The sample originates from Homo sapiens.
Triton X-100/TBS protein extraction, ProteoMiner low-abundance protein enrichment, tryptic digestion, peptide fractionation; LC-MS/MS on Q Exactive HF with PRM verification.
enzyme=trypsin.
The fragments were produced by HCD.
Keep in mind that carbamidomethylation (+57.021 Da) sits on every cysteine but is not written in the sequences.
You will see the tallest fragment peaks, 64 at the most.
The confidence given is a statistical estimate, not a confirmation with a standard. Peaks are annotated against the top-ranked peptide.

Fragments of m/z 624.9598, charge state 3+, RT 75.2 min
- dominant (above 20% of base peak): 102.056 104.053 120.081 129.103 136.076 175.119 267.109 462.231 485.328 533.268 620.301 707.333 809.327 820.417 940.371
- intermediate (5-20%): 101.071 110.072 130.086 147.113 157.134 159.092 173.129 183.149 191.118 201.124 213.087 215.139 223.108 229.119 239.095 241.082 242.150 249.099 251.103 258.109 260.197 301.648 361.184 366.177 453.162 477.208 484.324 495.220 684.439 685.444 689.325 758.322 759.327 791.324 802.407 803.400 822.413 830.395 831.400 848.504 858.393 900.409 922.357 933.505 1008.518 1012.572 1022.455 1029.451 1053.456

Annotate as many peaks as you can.
175.119 is y1, 361.184 is y3, 462.231 is y4, 533.268 is y5, 620.301 is y6, 707.333 is y7, 820.417 is y8, 933.505 is y9, 251.103 is b2, 453.162 is b4, 809.327 is b7, 940.371 is b8, 1053.456 is b9, 301.648 is y6-H2O++, 689.325 is y7-H2O, 802.407 is y8-H2O, 791.324 is b7-H2O, 922.357 is b8-H2O, 223.108 is a2, 173.129 is internal-LS-CO, 201.124 is internal-LS, 258.109 is internal-QE, 101.071 is Q immonium, 102.056 is E immonium, 104.053 is M immonium, 136.076 is Y immonium

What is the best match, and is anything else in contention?
* YSSDVQEMILSSATADR [0.99]

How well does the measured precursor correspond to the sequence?
The calculated m/z is 624.9596, so the error is +0.2 ppm.

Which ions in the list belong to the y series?
y1, y3, y4, y5, y6, y7, y8 and y9.